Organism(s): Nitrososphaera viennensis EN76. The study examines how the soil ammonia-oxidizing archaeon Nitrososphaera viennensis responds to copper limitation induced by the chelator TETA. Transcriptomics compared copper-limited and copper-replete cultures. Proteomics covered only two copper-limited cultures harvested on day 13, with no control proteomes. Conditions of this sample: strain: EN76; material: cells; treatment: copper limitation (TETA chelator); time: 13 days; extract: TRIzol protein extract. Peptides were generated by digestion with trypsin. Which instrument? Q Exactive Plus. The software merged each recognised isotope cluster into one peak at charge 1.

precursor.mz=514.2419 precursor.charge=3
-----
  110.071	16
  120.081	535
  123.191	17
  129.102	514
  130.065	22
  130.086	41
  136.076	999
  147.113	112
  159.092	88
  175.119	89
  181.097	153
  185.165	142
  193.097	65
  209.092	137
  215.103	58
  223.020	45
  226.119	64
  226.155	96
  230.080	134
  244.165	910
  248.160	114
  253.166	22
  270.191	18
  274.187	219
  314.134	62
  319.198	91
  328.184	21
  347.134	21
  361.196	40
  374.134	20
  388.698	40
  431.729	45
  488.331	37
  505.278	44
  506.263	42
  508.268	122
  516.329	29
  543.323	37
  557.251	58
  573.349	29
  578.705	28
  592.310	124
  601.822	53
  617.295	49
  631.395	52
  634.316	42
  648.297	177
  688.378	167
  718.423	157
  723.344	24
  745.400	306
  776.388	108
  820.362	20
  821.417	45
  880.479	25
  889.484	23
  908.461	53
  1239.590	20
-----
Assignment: DKPTDFNMSWATK - 0.99
Calculated mass: 1539.7028 Da; Precursor error: +0.7 ppm; Share of listed intensity explained: 27%; Cleavages seen: 7 of 12
Fragment assignments:
-----
  110.071	16 = unknown
  120.081	535 = imm F
  123.191	17 = unknown
  129.102	514 = y1-H2O
  130.065	22 = unknown
  130.086	41 = y1-NH3
  136.076	999 = unknown
  147.113	112 = y1
  159.092	88 = imm W
  175.119	89 = unknown
  181.097	153 = unknown
  185.165	142 = unknown
  193.097	65 = unknown
  209.092	137 = unknown
  215.103	58 = unknown
  223.020	45 = unknown
  226.119	64 = b2-H2O
  226.155	96 = unknown
  230.080	134 = unknown
  244.165	910 = unknown
  248.160	114 = y2
  253.166	22 = unknown
  270.191	18 = unknown
  274.187	219 = unknown
  314.134	62 = unknown
  319.198	91 = y3
  328.184	21 = unknown
  347.134	21 = unknown
  361.196	40 = unknown
  374.134	20 = unknown
  388.698	40 = unknown
  431.729	45 = unknown
  488.331	37 = unknown
  505.278	44 = y4
  506.263	42 = unknown
  508.268	122 = unknown
  516.329	29 = unknown
  543.323	37 = unknown
  557.251	58 = b5
  573.349	29 = unknown
  578.705	28 = unknown
  592.310	124 = y5
  601.822	53 = unknown
  617.295	49 = unknown
  631.395	52 = unknown
  634.316	42 = unknown
  648.297	177 = unknown
  688.378	167 = unknown
  718.423	157 = unknown
  723.344	24 = y6
  745.400	306 = unknown
  776.388	108 = unknown
  820.362	20 = y7-NH3
  821.417	45 = unknown
  880.479	25 = unknown
  889.484	23 = unknown
  908.461	53 = unknown
  1239.590	20 = unknown
-----